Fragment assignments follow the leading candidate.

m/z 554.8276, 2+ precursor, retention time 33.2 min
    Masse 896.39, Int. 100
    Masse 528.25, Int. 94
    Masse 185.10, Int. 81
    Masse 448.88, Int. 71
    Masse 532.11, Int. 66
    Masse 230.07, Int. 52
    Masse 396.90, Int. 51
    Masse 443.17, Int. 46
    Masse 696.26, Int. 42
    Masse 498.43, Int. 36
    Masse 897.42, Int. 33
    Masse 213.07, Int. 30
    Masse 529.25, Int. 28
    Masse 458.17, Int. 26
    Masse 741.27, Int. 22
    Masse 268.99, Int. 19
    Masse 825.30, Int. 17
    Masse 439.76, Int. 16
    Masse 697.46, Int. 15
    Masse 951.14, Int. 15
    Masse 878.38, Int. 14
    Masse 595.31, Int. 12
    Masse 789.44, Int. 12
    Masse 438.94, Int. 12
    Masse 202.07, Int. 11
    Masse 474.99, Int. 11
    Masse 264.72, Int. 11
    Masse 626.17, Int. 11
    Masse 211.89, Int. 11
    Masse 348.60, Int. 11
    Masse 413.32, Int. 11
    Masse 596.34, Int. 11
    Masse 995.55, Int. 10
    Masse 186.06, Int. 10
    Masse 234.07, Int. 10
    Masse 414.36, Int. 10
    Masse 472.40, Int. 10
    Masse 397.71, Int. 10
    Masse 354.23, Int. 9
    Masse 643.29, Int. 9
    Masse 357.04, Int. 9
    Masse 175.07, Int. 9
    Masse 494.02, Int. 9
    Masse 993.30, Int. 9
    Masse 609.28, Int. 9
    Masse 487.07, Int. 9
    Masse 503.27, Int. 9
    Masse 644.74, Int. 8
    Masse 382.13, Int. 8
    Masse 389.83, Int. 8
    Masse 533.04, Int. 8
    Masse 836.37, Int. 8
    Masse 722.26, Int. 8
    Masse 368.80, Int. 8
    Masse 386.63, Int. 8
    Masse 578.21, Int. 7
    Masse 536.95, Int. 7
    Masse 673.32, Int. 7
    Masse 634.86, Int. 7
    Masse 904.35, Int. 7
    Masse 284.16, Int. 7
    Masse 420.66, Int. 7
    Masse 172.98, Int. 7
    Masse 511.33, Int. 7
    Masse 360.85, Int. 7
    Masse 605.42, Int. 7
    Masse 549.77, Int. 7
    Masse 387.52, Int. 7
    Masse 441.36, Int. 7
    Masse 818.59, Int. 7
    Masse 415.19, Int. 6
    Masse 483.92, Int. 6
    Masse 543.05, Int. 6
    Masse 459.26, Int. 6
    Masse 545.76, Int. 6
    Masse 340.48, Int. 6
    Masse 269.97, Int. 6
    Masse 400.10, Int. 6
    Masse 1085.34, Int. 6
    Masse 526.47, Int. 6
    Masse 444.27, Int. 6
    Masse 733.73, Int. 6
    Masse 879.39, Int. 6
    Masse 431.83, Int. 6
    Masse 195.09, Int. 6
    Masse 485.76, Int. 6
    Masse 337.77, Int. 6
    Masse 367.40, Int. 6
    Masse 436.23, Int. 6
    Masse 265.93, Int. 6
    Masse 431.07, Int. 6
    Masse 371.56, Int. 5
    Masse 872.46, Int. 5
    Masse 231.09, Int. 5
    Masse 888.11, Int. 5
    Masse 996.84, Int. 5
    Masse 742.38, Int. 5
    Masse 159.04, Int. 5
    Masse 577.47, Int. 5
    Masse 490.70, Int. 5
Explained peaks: 175.07: y1; 185.10: a2; 195.09: b2-H2O; 213.07: b2; 284.16: b3; 348.60: y6++; 413.32: y7++ or b4; 448.88: y8++; 458.17: y4; 459.26: y4 isotope; 498.43: y9++; 545.76: parent-H2O++; 578.21: y5-NH3; 595.31: y5; 696.26: y6; 722.26: b7; 825.30: y7; 878.38: y8-H2O; 896.39: y8; 897.42: y8 isotope; 995.55: y9
Peptide call: IVAETHAVLR, 99%
PTMs: none
Formula: C49H85N15O14
Calculated monoisotopic mass: 1107.6400 Da
Share of listed intensity explained: 37%
Observed mass: 1107.641 Da
Order not fixed by the main ion series: V8-L9

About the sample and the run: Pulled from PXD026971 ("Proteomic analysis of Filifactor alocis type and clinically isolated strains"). The sample under study is from Filifactor alocis. Recorded for this sample: material: cells; medium: fastidious anaerobe agar; time: 3 days; extract: tryptic digest (PreOmics iST). For digestion, trypsin was used. Spectra were recorded on Orbitrap Fusion using HCD fragmentation. Low-resolution MS/MS; allow 0.5 m/z on fragment masses.